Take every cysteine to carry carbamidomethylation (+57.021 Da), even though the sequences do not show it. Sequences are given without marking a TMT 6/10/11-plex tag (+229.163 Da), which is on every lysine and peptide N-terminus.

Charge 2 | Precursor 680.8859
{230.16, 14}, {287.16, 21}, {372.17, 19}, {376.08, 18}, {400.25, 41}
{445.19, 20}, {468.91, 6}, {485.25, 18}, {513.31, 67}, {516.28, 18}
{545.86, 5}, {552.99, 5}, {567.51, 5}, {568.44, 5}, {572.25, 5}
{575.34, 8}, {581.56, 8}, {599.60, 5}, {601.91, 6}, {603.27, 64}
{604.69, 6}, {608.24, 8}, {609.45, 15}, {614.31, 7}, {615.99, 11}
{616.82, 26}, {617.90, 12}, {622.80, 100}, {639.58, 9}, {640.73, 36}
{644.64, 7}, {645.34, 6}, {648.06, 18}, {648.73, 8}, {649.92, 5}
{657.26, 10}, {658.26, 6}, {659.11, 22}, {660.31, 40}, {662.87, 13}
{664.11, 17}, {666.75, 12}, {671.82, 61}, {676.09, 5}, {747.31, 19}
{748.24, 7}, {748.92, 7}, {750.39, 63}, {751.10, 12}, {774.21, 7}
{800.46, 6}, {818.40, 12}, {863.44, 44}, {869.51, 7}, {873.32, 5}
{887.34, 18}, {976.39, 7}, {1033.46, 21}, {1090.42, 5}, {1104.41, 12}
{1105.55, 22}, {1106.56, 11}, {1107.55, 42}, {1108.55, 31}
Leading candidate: GLLFSAS[+79.9663]K
Estimated probability: 0.99
PTMs: phosphorylation on S7
Molecular formula: C54[13C]8H104N11[15N]2O18P
Monoisotopic mass: 1359.7569 Da
Matched intensity: 49%
From protein: SEC14-like protein 2 (SEC14L2, O76054)
Protein positions: 110-117
Organism: Homo sapiens
Labelled peaks: 287.16: b1; 372.17: a2; 376.08: y1; 400.25: b2; 445.19: y2-98; 485.25: a3; 513.31: b3; 516.28: y3-98; 603.27: y4-98; 614.31: y3; 660.31: b4; 671.82: precursor-18^2+; 747.31: b5; 748.24: b5 isotope; 750.39: y5-98; 800.46: b6-18; 818.40: b6; 863.44: y6-98; 887.34: b7-98; 976.39: y7-98

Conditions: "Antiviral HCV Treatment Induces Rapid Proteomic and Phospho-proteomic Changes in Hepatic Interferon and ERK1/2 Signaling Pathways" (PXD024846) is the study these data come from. Biological source: Homo sapiens. Recorded for this sample: material: liver biopsy; clinical group: chronic hepatitis C virus infection; treatment: before and after direct-acting antiviral therapy mixed in TMT plex. Tandem mass spectra were obtained on Orbitrap Fusion. Fragment m/z values are accurate only to about 0.5.